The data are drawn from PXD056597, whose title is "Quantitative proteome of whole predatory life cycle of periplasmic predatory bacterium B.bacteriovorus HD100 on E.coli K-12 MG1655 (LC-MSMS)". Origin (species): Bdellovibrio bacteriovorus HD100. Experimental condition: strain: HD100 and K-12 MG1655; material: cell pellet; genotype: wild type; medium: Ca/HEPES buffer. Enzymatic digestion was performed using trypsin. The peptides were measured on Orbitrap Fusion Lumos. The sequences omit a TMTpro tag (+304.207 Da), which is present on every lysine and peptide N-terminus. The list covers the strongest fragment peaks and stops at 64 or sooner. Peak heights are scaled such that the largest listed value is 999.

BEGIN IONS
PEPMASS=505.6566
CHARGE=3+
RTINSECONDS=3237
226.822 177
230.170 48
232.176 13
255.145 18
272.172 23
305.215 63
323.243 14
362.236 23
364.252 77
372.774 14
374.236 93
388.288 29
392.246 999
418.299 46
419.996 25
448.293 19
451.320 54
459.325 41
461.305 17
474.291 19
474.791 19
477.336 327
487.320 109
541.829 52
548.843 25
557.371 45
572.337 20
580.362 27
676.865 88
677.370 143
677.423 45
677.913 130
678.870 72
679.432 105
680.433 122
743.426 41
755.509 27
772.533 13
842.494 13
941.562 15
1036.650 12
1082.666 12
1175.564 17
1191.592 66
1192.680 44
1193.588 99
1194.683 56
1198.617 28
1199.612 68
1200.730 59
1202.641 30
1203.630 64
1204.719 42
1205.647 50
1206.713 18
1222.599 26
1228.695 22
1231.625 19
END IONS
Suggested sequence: RLVVYEK [highly likely]
PTMs: only the fixed ones
Formula: C58[13C]14H121N13[15N]4O17
Mass error: +0.1 ppm
Matched intensity: 8%
Bonds covered: 5 of 6
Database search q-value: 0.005
Taxon: Bdellovibrio bacteriovorus
Peak identities:
| m/z | ion |
|---|---|
| 451.320 | y1 |
| 580.362 | y2 |
| 743.426 | y3 |
| 842.494 | y4 |
| 941.562 | y5 |
| 772.533 | b4 |
| 557.371 | b2-NH3 |
| 755.509 | b4-NH3 |
| 305.215 | whole tag |